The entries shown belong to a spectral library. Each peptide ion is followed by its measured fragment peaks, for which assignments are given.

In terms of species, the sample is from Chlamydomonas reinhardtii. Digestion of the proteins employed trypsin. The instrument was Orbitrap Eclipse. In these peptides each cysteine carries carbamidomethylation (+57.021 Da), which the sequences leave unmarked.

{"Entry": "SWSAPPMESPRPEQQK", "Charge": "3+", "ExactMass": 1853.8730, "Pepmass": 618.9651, "data": [[159.092,17,"imm(W)"],[181.512,13],[187.087,89],[226.082,19],[244.093,21],[246.124,266,"a2"],[274.119,304,"b2"],[341.182,15],[343.140,71,"b3-H2O"],[359.192,11],[360.196,13],[361.151,51,"b3"],[386.182,10],[414.177,103,"b4-H2O"],[432.188,20,"b4"],[455.196,15,"int PPME"],[455.269,23],[475.238,50],[475.572,50],[521.924,35],[601.375,17],[612.961,49,"precursor-H2O³⁺"],[613.296,62,"precursor-H2O³⁺ isotope"],[615.301,12,"y10²⁺"],[629.325,11,"y5"],[639.301,15],[648.306,37],[663.827,138,"y11²⁺"],[703.348,25,"y12-H2O²⁺"],[703.843,35,"y12-NH3²⁺"],[712.353,1000,"y12²⁺"],[747.872,109,"y13²⁺"],[782.383,19,"y14-H2O²⁺"],[782.884,22,"y14-H2O²⁺ isotope"],[791.388,491,"y14²⁺"],[854.408,13],[882.479,24,"y7"],[969.511,32,"y8"],[1098.553,27,"y9"],[1229.594,22,"y10"],[1326.646,85,"y11"]]}
ID confidence: confident

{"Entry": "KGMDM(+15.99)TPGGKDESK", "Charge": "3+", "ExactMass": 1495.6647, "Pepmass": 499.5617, "data": [[157.147,78],[181.514,1000],[187.629,88],[188.124,77],[208.349,85],[214.279,97],[217.082,98],[224.960,86],[234.145,350,"y2"],[234.903,84],[250.196,86],[280.287,84],[292.120,249],[300.765,103],[305.472,103],[326.955,89],[345.177,91,"y3-H2O"],[347.636,118],[347.927,104],[390.181,144],[400.202,103,"y8-H2O²⁺"],[404.179,157],[409.207,546,"y8²⁺"],[429.230,101],[429.564,139],[432.191,118,"b4"],[466.700,99],[467.214,104],[476.710,139],[478.230,237,"precursor-CH4SO³⁺"],[478.252,490],[480.248,146],[482.704,153],[490.707,203],[493.560,161,"precursor-H2O³⁺"],[493.891,230,"precursor-NH3³⁺"],[494.222,358,"precursor-NH3³⁺ isotope"],[564.263,300],[567.750,124,"b11²⁺"],[577.271,140],[579.228,113,"b5"],[580.230,183],[602.966,113],[632.272,222,"b12²⁺"],[663.332,176,"y6"],[680.272,151,"b6"],[685.295,246],[692.322,391],[694.266,287],[695.312,109],[720.354,349,"y7"],[817.404,484,"y8"],[833.357,114],[1067.397,112],[1302.704,115],[1532.258,112],[1932.299,116]]}
ID confidence: fairly confident

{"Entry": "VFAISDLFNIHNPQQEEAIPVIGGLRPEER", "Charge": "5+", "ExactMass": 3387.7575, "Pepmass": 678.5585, "data": [[157.133,28,"int AI-CO"],[169.133,19,"int PV-CO"],[175.119,17,"y1"],[181.509,17],[185.128,13,"int AI"],[197.128,15,"int PV"],[219.149,107,"a2"],[241.082,13,"int EE-H2O"],[247.144,100,"b2"],[258.108,15,"int QE"],[259.092,14,"int EE"],[304.162,37,"y2"],[318.181,86,"b3"],[330.129,15,"int EEA"],[403.270,18,"a4"],[408.235,150,"y11³⁺"],[431.265,24,"b4"],[445.930,14,"y12³⁺"],[457.246,26,"y8²⁺"],[513.789,58,"y9²⁺"],[530.257,12,"y4"],[563.322,29,"y10²⁺"],[575.630,13],[592.320,13],[598.658,13],[611.849,1000,"y11²⁺"],[618.644,17],[618.978,28],[633.324,23,"b6"],[661.658,27],[661.992,39],[668.391,69,"y12²⁺"],[685.337,32],[703.909,136,"y13²⁺"],[739.872,13],[740.378,16],[743.396,13],[746.408,22,"b7"],[768.430,97,"y14²⁺"],[786.412,19],[786.662,25],[798.912,19,"b14²⁺"],[799.413,21,"b14²⁺ isotope"],[804.394,12],[832.952,91,"y15²⁺"],[833.103,19],[862.941,28,"b15²⁺"],[868.915,22],[881.792,18,"y23³⁺"],[888.471,14,"y16-NH3²⁺"],[896.981,35,"y16²⁺"],[904.433,17],[919.536,20],[927.462,28,"b16²⁺"],[927.963,36,"b16²⁺ isotope"],[941.446,13],[958.163,12],[986.839,19,"y26³⁺"],[991.983,39,"b17²⁺"],[1009.537,24,"y18²⁺"],[1018.992,21,"b18-NH3²⁺"],[1027.502,80,"b18²⁺"],[1120.602,12,"b10"],[1166.559,13]]}
ID confidence: confident